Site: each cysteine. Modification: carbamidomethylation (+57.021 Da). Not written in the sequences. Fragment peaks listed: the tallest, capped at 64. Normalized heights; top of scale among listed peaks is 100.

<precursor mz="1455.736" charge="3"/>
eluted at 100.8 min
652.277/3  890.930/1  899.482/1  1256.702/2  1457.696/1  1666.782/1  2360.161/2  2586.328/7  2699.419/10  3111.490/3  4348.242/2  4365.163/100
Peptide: ISDDKVQILELPYNGDDITMVLILPTEGTTLSEVMENMK
Posterior probability: 60%
Next best: another sequence or form (40%)
Neutral mass: 4364.186 Da
Fragment annotation: 652.277 (y_5); 899.482 (b_8); 2360.161 (b_21); 2586.328 (b_23); 2699.419 (b_24); 3111.490 (y_28); 4365.163 (precursor)

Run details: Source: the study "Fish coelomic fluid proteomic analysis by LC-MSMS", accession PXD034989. Proteolysis: trypsin. The instrument in this experiment was timsTOF Pro.